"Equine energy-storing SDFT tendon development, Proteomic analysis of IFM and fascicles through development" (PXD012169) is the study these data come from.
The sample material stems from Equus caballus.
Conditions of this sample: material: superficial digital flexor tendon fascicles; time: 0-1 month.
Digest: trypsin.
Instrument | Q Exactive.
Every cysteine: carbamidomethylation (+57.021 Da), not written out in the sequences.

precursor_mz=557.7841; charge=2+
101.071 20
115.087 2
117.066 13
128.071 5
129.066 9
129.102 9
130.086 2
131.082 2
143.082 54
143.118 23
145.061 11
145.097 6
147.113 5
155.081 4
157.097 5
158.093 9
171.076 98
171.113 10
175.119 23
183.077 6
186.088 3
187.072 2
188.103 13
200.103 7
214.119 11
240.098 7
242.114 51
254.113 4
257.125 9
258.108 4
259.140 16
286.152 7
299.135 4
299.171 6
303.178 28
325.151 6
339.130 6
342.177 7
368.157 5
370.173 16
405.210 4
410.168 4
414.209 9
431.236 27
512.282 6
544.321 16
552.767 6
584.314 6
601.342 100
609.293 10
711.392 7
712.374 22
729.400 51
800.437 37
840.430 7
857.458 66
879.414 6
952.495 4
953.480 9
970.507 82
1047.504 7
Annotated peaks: y6 at 601.342, internal P(ox)G at 171.076, y10 at 970.507, y9 at 857.458, internal P(ox)G-CO at 143.082, y7 at 729.400, internal P(ox)GA at 242.114, y8 at 800.437, y3 at 303.178, y4 at 431.236, y1 at 175.119, internal GL-CO at 143.118, y7-NH3 at 712.374, imm Q at 101.071, internal P(ox)GAQ at 370.173, y5 at 544.321, a2 at 117.066, b2 at 145.061, internal GL at 171.113, y4-NH3 at 414.209, internal GA at 129.066, y1-NH3 at 158.093, internal GAQ at 257.125, y10-NH3 at 953.480, y3-NH3 at 286.152, internal AQ at 200.103, y9-NH3 at 840.430, b3-H2O at 240.098, y6-NH3 at 584.314, internal QGL at 299.171, b5-H2O at 368.157, b3 at 258.108, internal QG at 186.088
Interpretation: GSP(ox)GAQGLQGAR
Est. probability: 90%
Mods: oxidation on P3 | Protein: Collagen type II alpha 1 chain (COL2A1, A0A5F5PIB7) | Precursor neutral mass: 1113.554 Da | Residues whose order the peaks leave open: G1-S2, G10-A11